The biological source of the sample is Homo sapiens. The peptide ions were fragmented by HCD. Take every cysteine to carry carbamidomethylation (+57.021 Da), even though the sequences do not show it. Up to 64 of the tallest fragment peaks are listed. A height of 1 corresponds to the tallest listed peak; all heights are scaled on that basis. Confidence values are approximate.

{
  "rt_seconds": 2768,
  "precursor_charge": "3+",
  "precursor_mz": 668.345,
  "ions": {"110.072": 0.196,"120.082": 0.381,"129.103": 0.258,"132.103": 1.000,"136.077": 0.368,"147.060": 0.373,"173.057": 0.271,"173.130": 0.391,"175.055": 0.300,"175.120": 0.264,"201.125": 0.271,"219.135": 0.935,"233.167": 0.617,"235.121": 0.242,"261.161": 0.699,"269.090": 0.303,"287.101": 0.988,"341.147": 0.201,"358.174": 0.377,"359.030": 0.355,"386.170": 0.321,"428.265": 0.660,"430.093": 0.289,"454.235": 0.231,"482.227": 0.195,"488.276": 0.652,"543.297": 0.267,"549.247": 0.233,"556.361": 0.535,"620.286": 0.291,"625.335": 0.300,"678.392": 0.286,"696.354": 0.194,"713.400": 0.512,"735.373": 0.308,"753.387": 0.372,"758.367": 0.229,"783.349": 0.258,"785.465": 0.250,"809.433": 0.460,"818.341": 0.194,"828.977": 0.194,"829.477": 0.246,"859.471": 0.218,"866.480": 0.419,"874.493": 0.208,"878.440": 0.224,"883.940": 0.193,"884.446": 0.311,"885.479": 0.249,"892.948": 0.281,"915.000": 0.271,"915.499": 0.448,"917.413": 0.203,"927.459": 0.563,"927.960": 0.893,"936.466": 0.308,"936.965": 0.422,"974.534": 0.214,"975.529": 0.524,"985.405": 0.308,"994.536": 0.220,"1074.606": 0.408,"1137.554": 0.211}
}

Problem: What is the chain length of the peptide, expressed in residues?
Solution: The peptide is 18 residues long.

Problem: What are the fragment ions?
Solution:
132.103	y1 +L
219.135	y2 +S
488.276	y5 +PTA
625.335	y6 +H
753.387	y7 +Q
866.480	y8 +I
994.536	y9 +Q
809.433	y14++
173.057	b2 +DG
287.101	b3 +N
386.170	b4 +V
878.440	b8
1137.554	b10 +MQ
892.948	b16++
936.466	b17++ +S
201.125	y2-H2O
269.090	b3-H2O
482.227	b5-NH3
883.940	b16-H2O++
927.459	b17-H2O++
927.960	b17-NH3++
358.174	a4
235.121	HP internal
110.072	Imm-H
884.446	b16-H2O++ iso1
936.965	b17++ iso1

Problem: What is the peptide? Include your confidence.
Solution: DGNVLLHEMQIQHPTASL
Match confidence: near certain